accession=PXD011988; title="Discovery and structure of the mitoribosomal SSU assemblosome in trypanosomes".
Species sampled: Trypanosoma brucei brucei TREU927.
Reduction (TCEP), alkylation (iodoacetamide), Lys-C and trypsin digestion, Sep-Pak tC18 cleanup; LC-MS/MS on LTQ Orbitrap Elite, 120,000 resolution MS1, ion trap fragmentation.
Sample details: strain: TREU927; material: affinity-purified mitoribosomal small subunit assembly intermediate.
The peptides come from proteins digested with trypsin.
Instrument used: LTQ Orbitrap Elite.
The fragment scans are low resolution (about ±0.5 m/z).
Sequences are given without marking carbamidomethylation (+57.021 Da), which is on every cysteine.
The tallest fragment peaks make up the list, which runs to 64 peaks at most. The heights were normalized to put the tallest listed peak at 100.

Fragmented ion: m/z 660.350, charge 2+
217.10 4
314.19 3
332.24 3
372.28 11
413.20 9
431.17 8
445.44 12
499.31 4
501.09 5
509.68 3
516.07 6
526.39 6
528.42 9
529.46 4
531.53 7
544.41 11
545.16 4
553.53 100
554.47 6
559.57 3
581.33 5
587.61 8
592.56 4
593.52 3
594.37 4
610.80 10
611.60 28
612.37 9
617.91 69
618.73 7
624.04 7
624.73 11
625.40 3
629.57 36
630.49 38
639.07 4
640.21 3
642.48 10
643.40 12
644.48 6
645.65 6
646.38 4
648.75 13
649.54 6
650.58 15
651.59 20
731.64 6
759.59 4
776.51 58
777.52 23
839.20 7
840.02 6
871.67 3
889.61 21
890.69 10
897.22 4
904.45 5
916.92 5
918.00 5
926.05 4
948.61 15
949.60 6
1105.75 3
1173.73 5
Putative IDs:
* VDSEIFTRPQK: almost certain, 99%
PTMs: none | Chemical formula: C58H94N16O19 | Cleavages seen: 8 of 10 | Protein match: Retrotransposon hotspot (RHS) protein 1 (Tb927.5.295b, B2ZWB7) | Position in protein: 760-770 | Taxon: Trypanosoma brucei | Neutral mass: 1318.685 Da | Order taken from the database: S3-E4, P9-Q10
Fragment annotation: 372.28 y3 +PQK, 528.42 y4 +R, 629.57 y5 +T, 776.51 y6 +F, 889.61 y7 +I, 445.44 y7^2+, 1105.75 y9 +SE, 553.53 y9^2+, 610.80 y10^2+ +D, 431.17 b4, 544.41 b5 +I, 948.61 b8 +FTR, 1173.73 b10 +PQ, 587.61 b10^2+, 759.59 y6-NH3, 871.67 y7-H2O, 413.20 b4-H2O, 526.39 b5-H2O, 651.59 precursor-H2O^2+, 529.46 y4 isotope, 777.52 y6 isotope, 890.69 y7 isotope, 949.60 b8 isotope